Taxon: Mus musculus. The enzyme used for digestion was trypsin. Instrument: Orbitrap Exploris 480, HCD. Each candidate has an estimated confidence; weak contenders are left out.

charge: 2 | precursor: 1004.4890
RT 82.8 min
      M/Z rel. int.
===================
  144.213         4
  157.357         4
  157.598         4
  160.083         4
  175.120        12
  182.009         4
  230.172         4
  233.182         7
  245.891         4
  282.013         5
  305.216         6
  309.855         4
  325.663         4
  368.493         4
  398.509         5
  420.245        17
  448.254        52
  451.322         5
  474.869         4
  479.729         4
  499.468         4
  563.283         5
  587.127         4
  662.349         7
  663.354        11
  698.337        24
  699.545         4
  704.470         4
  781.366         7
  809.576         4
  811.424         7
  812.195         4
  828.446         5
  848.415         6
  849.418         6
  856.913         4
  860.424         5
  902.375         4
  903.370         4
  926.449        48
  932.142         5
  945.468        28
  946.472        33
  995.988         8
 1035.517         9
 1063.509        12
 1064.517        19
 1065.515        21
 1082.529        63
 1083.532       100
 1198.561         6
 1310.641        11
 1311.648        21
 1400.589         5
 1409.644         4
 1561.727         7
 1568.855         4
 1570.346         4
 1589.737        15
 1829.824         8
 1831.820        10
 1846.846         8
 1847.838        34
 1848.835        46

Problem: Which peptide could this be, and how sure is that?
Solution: (tmtpro)-DYDLDHPGEVDSVSR
Confidence in the match: near certain
Lower-ranked matches: none close

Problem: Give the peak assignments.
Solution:
| m/z | ion |
|---|---|
| 1082.529 | y10 |
| 448.254 | y4 |
| 926.449 | b5 |
| 946.472 | y9 iso1 |
| 945.468 | y9 |
| 698.337 | b3 |
| 1065.515 | y10-H2O iso1 |
| 1064.517 | y10-H2O |
| 420.245 | b1 |
| 1063.509 | b6 |
| 175.120 | y1 |
| 1310.641 | y12 |
| 1035.517 | a6 |
| 662.349 | y6 |
| 811.424 | b4 |
| 849.418 | y8 iso1 |
| 848.415 | y8 |
| 305.216 | whole tag |
| 563.283 | y5 |

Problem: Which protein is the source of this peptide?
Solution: SURP and G-patch domain-containing protein 2 (Sugp2, Q8CH09), residues 181 to 195.